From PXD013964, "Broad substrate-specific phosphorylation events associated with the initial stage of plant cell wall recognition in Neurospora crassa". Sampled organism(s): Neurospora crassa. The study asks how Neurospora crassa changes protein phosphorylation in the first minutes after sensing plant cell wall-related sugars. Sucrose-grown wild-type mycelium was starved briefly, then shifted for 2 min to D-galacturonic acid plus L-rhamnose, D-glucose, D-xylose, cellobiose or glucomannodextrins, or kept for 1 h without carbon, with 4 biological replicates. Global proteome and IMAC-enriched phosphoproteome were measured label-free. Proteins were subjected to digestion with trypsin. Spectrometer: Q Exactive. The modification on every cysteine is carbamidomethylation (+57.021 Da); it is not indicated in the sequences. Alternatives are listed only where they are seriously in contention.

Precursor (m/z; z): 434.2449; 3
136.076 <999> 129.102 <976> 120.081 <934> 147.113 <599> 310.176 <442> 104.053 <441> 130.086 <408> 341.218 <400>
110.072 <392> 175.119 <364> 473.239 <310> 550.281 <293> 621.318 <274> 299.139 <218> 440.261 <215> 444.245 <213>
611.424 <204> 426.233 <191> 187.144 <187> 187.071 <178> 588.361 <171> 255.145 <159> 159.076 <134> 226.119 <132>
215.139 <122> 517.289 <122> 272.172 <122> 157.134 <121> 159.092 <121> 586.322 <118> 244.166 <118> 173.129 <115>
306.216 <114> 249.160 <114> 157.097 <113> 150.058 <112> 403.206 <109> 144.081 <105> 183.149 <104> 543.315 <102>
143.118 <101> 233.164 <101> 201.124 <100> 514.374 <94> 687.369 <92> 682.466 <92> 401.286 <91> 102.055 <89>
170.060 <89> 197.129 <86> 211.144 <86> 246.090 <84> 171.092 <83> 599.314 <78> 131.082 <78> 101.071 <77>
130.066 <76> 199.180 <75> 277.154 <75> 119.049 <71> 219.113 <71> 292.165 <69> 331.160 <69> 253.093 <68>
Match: SDKLVATLYYK (99%)
Monoisotopic mass: 1299.7075 Da
Precursor mass error: +4.2 ppm
Intensity explained: 36%
Bond coverage: 8 of 10
Taxon: Neurospora crassa
Measured neutral mass: 1299.713 Da
Order not shown by the fragments: S1-K3
Peaks accounted for:
136.076 <999>[immonium Y] 129.102 <976>[y1-H2O+] 120.081 <934>[?] 147.113 <599>[y1+] 310.176 <442>[y2+] 104.053 <441>[?] 130.086 <408>[y1-NH3+] 341.218 <400>[?]
110.072 <392>[?] 175.119 <364>[?] 473.239 <310>[y3+] 550.281 <293>[?] 621.318 <274>[?] 299.139 <218>[?] 440.261 <215>[?] 444.245 <213>[b4+]
611.424 <204>[?] 426.233 <191>[b4-H2O+] 187.144 <187>[?] 187.071 <178>[?] 588.361 <171>[?] 255.145 <159>[?] 159.076 <134>[?] 226.119 <132>[?]
215.139 <122>[?] 517.289 <122>[?] 272.172 <122>[?] 157.134 <121>[?] 159.092 <121>[?] 586.322 <118>[y4+] 244.166 <118>[?] 173.129 <115>[?]
306.216 <114>[?] 249.160 <114>[?] 157.097 <113>[?] 150.058 <112>[?] 403.206 <109>[?] 144.081 <105>[?] 183.149 <104>[?] 543.315 <102>[b5+]
143.118 <101>[?] 233.164 <101>[?] 201.124 <100>[?] 514.374 <94>[?] 687.369 <92>[y5+] 682.466 <92>[?] 401.286 <91>[?] 102.055 <89>[?]
170.060 <89>[?] 197.129 <86>[?] 211.144 <86>[?] 246.090 <84>[?] 171.092 <83>[?] 599.314 <78>[?] 131.082 <78>[?] 101.071 <77>[?]
130.066 <76>[?] 199.180 <75>[?] 277.154 <75>[?] 119.049 <71>[?] 219.113 <71>[?] 292.165 <69>[y2-H2O+] 331.160 <69>[b3+] 253.093 <68>[?]